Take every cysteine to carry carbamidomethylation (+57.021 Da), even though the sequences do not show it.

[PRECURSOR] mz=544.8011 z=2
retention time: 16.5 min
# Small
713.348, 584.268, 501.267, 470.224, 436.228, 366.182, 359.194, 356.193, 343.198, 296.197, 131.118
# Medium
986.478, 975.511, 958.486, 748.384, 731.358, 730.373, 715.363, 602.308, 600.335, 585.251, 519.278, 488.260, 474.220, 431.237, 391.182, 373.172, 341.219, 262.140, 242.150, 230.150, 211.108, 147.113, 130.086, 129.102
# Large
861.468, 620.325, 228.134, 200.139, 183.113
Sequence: LNLQTKEDK - 0.99
Modified residues: none
Precursor error: +0.3 ppm
Intensity explained: 84%
Bonds covered: 8 of 8
Neutral mass: 1087.588 Da
Residues whose order the peaks leave open: none
Fragment assignments: 228.13: b2; 620.33: y5; 861.47: y7; 200.14: a2; 731.36: y6-NH3; 748.38: y6; 262.14: y2; 211.11: b2-NH3; 129.10: y1-H2O; 373.17: y3-H2O; 519.28: y4; 975.51: y8; 391.18: y3; 730.37: y6-H2O; 147.11: y1; 230.15: internal TK; 488.26: y8^2+; 341.22: b3; 242.15: internal LQ; 958.49: y8-NH3; 431.24: y7^2+; 474.22: internal TKED; 130.09: y1-NH3; 359.19: internal TKE; 366.18: y6-NH3^2+; 356.19: internal NLQ; 343.20: internal LQT; 501.27: y4-H2O

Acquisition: Conditions of this sample: run type: standard. Fragmentation mode: HCD. Source: synthetic peptides.